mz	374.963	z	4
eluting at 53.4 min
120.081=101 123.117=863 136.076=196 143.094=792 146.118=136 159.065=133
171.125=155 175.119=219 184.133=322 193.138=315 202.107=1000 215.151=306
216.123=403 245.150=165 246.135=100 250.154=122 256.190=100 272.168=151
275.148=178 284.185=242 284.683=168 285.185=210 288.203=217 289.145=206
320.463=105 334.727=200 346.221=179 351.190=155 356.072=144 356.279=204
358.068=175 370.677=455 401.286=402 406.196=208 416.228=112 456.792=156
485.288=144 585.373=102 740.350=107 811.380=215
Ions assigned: 175.119 y1 +R, 288.203 y2 +L, 401.286 y3 +L, 351.190 b2 +[Carbamidomethyl]-RH, 289.145 b4++ +PE, 740.350 b5 +Y, 370.677 b5++, 811.380 b6 +A, 406.196 b6++, 334.727 y6-H2O++, 136.076 Imm-Y
Top hit: [Carbamidomethyl]-RHPEYAVSVLLR - uncertain; alternatively RH[Carbamidomethyl]PEYAVSVLLR - outside chance
The fragments leave the site open.
Measured neutral mass: 1495.823 Da

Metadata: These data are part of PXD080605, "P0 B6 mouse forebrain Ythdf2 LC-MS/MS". Material from Mus musculus was analysed. The study identifies proteins that interact with the m6A reader Ythdf2 in newborn (P0) mouse forebrain, and asks how m6A loss changes these interactions. Forebrain lysates from Mettl14 Nestin-Cre conditional knockout and wild-type mice were immunoprecipitated with an anti-Ythdf2 antibody or with control IgG, and the bound proteins were analysed by LC-MS/MS. The sample: strain: C57BL/6; material: forebrain; time: postnatal day 0; genotype: wild type; treatment: Ythdf2 antibody pull-down; extract: co-immunoprecipitation, in-gel digest. The enzyme used for digestion was trypsin. Instrument used: Q Exactive Plus. Fragmentation used: HCD.